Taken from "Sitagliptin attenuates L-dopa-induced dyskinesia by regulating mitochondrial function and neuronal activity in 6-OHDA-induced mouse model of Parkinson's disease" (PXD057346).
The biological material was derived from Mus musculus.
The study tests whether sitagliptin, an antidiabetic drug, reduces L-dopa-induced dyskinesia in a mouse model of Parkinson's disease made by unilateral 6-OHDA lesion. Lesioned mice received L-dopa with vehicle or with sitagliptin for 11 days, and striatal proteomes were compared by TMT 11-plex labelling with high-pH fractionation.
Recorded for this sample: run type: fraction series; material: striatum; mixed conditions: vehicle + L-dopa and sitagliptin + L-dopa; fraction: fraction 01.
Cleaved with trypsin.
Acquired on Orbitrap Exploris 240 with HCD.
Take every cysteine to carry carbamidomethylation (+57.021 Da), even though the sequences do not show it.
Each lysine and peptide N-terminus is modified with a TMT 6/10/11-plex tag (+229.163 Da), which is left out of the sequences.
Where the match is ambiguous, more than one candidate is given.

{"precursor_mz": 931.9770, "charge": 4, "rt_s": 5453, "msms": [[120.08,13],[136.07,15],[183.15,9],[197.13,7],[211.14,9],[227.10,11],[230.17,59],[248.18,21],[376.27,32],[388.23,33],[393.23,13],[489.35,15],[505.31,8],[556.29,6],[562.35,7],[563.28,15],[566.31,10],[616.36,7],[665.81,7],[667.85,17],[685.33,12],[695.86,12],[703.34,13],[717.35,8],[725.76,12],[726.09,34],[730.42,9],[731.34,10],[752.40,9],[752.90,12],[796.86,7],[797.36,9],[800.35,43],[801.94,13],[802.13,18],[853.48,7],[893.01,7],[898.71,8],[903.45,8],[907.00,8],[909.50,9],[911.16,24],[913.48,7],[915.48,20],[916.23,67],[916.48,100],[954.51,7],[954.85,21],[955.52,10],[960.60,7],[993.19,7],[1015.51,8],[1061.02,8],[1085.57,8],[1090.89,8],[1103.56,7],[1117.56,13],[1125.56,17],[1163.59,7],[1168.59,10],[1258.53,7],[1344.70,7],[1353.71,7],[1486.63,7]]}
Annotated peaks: 376.27 -> y1 | 505.31 -> y2 | 388.23 -> y4^2 | 566.31 -> y7^2 | 393.23 -> b1 | 556.29 -> b2 | 685.33 -> b3 | 800.35 -> b4 | 1258.53 -> b8 | 1486.63 -> b10 | 136.07 -> immonium Y | 230.17 -> whole tag
Proposed peptides: {"YYEN(+0.98)QQSDLDKYIILM(+15.99)TLQDRNEK": 0.90}
Modifications: deamidation on N4 and oxidation on M16
Molecular formula: C156[13C]12H265N36[15N]3O53S
Theoretical neutral mass: 3723.9274 Da
Mass error: -13.0 ppm
Intensity explained: 26%
Bond coverage: 10 of 23
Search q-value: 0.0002
Protein: NADP-dependent malic enzyme, mitochondrial (Me3, Q8BMF3)
Residues: 96-119
Protein's organism: Mus musculus